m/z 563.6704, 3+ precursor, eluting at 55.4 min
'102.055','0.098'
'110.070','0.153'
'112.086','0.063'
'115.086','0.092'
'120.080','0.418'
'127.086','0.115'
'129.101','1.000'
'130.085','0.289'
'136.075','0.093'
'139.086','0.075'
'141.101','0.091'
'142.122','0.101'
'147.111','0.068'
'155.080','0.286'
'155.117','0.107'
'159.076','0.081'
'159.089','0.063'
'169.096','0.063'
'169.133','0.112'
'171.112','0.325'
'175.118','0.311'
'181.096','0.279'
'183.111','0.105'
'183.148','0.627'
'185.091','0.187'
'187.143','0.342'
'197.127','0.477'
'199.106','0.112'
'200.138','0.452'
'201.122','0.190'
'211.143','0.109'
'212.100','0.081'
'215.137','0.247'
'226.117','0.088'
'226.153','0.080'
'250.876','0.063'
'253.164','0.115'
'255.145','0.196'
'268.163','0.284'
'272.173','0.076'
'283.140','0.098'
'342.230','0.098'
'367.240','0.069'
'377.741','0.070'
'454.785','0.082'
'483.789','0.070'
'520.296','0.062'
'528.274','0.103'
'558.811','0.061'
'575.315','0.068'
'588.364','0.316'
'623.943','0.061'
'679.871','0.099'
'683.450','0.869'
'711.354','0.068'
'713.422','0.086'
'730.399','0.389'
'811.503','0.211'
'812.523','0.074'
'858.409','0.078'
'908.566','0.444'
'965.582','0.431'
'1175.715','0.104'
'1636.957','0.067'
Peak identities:
147.111 → y(1)
683.450 → y(6)
342.230 → y(6)^2+
377.741 → y(7)^2+
811.503 → y(8)
908.566 → y(9)
454.785 → y(9)^2+
965.582 → y(10)
1175.715 → y(12)
588.364 → y(12)^2+
215.137 → b(2)
129.101 → y(1)-18
130.085 → y(1)-17
197.127 → b(2)-18
187.143 → a(2)
212.100 → GPG internal
226.117 → PGA internal
268.163 → PIG internal
283.140 → GPGA internal
367.240 → PIR internal
112.086 → Imm-R-17
Call: LTTPTPIGPGAPIRIGK [90%]
Modified residues: none
Calculated mass: 1687.9985 Da
Mass error: -5.4 ppm
Intensity explained: 47%
Backbone bonds with an ion: 8 of 16
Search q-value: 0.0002
Species: Streptomyces coelicolor
Order taken from the database: L1-T2, T3-T5, P6-I7, P12-G16

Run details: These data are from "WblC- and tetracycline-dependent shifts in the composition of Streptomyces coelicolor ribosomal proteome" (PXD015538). The sample was sourced from Streptomyces coelicolor A3(2). Sample conditions: strain: A3(2); material: 70S ribosome fraction; genotype: wild type; treatment: untreated. The proteins had been digested by trypsin. Acquisition: HCD on Q Exactive.